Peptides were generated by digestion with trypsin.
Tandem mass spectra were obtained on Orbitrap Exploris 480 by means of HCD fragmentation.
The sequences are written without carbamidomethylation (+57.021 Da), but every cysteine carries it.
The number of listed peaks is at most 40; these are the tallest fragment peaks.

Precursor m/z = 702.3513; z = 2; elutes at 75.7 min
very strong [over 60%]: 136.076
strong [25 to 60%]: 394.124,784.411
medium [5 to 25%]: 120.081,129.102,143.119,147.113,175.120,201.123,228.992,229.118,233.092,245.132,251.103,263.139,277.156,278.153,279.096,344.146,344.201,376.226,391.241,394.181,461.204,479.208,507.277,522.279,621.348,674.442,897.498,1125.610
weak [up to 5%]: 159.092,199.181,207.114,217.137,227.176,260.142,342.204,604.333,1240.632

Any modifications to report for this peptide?
No.

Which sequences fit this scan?
YDDLIYVMLMK
Confidence in the match: 99%

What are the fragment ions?
129.10 -> y1-H2O | 136.08 -> immonium Y | 147.11 -> y1 | 199.18 -> internal-LI-CO | 201.12 -> internal-DL-CO | 217.14 -> internal-ML-CO | 227.18 -> internal-LI | 229.12 -> internal-DL | 245.13 -> internal-ML | 251.10 -> a2 | 260.14 -> y2-H2O | 263.14 -> internal-YV | 277.16 -> internal-IY | 278.15 -> y2 | 279.10 -> b2 | 342.20 -> internal-DLI | 344.15 -> internal-DDL | 344.20 -> internal-VML | 376.23 -> internal-IYV | 391.24 -> y3 | 394.12 -> b3 | 394.18 -> internal-YVM | 522.28 -> y4 | 621.35 -> y5 | 784.41 -> y6 | 897.50 -> y7 | 1125.61 -> y9 | 1240.63 -> y10